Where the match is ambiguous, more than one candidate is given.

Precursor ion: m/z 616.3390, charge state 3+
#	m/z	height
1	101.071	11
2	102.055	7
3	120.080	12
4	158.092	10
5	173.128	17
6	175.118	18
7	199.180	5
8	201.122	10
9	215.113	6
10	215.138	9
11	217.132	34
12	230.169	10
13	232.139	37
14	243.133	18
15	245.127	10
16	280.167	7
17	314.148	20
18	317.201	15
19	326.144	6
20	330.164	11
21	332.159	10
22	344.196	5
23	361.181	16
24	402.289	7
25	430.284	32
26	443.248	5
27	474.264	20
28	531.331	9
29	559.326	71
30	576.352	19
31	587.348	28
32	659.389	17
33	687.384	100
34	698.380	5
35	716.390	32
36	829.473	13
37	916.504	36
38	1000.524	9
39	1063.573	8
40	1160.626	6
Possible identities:
  (+229.16)-SLEQPFSIELIEGR (99%)
Mods: a TMT 6/10/11-plex tag on the N-terminus | Monoisotopic mass: 1846.0039 Da | Precursor error: -4.7 ppm | Explained intensity: 94% | Termini: one end was not made by the enzyme
Fragment annotation:
imm(Q)	101.071
imm(E)	102.055
imm(F)	120.080
y(1)-17	158.092
int(SI-28)	173.128
y(1)	175.118
int(SI)	201.122
y(2)-17	215.113
int(LE-28)	215.138
int(PF-28)	217.132
tag ion	230.169
y(2)	232.139
int(LE)	243.133
int(PF)	245.127
int(PFS-18)	314.148
b(1)	317.201
int(SIE)	330.164
int(PFS)	332.159
y(3)	361.181
a(2)	402.289
b(2)	430.284
int(SIEL)	443.248
y(4)	474.264
a(3)	531.331
b(3)	559.326
y(5)	587.348
a(4)	659.389
b(4)	687.384
y(6)-18	698.380
y(6)	716.390
y(7)	829.473
y(8)	916.504
b(7)-18	1000.524
y(9)	1063.573
y(10)	1160.626

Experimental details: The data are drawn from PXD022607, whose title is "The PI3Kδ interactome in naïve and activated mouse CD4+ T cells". The biological source of the sample is Mus musculus. Experimental condition: material: CD4+ T cell blasts; extract: streptavidin affinity purification; mixed: p110δ-AviTag vs control pull-down, unstimulated vs TCR-stimulated. The sample was digested using trypsin. Instrument: Q Exactive Plus; fragmentation: HCD.